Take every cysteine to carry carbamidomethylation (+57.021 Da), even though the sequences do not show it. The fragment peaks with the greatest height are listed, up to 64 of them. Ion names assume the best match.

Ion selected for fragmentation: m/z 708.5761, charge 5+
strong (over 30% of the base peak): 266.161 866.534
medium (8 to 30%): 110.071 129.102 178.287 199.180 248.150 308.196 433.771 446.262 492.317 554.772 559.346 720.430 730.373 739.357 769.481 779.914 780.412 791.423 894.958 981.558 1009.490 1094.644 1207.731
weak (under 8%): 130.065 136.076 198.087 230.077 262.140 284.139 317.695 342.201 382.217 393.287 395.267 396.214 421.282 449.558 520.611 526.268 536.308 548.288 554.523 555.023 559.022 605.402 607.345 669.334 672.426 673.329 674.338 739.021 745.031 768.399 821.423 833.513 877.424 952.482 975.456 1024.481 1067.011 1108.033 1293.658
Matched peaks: y8 866.534; b2 266.161; H immonium 110.071; y8²⁺ 433.771; y1-H2O 129.102; y9 981.558; y7 769.481; b2-H2O 248.150; b13²⁺+i 780.412; b13²⁺ 779.914; y4 446.262; internal PPLIA 492.317; b6 791.423; y10 1094.644; b17²⁺ 1009.490; b12²⁺ 730.373; y11 1207.731; internal PPL 308.196; b15²⁺ 894.958; y5 559.346; internal PPLI 421.282; internal PW 284.139; internal PWLE 526.268; b19-H2O²⁺ 1108.033; b6²⁺ 396.214; b17³⁺ 673.329; b11³⁺ 449.558; b19³⁺ 745.031; Y immonium 136.076; internal PPLIAL 605.402; internal ND 230.077; y2 262.140; internal PLIA 395.267; y6 672.426; internal LLD 342.201; b14-H2O²⁺ 821.423; internal PTYHGI 669.334
Top hit: HKPWLEPTYHGIVTENDNTVLLDPPLIALDK
Assignment confidence: 99%
Modified residues: none; Formula: C163H252N40O48; Precursor mass error: -1.9 ppm; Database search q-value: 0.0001; Observed mass: 3537.844 Da; Residues whose order the peaks leave open: H1-K2, P3-E6, P7-G11, T14-E15, N16-D17, N18-T19, A28-L29, D30-K31

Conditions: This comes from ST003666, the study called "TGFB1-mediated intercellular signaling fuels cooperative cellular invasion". Sample source (organism): Homo sapiens. Sample conditions: material: conditioned medium; strain: leader subpopulation. The proteins had been digested by trypsin. Fragmentation was carried out by HCD, with Thermo Orbitrap Fusion Lumos Tribrid as the instrument.